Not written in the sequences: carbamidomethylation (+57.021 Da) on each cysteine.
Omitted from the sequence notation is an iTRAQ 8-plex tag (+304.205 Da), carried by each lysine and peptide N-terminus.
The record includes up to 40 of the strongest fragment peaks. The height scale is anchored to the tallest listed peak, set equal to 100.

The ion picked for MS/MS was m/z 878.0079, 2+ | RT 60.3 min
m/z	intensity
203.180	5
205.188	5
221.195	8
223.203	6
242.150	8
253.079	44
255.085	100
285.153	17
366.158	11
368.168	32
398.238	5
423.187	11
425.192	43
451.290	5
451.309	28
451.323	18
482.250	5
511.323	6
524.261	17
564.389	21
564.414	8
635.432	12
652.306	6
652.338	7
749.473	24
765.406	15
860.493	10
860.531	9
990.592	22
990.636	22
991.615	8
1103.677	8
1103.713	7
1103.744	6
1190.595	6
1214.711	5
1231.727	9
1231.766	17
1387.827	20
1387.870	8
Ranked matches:
1. AM(ox)ELQVQAIK (confidence 90%)
Mods: oxidation on M2
Formula: C63[13C]14H135N19[15N]2O22S
Error: -11.9 ppm
Intensity explained: 14%
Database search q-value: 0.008
Measured neutral mass: 1754.001 Da
Matched peaks: 451.323 [y1+], 564.414 [y2+], 635.432 [y3+], 652.338 [b3+], 765.406 [b4+], 990.636 [y6+], 1103.713 [y7+]

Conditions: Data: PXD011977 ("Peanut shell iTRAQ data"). In terms of species, the sample is from Arachis hypogaea. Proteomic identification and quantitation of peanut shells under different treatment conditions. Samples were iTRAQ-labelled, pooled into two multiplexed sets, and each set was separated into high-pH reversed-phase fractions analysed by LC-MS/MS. Sample conditions: run type: fraction series; material: shell; extract: high-pH reversed-phase peptide fraction; itraq channels: mixed treatment conditions. Digest: trypsin. MS instrument: TripleTOF 5600.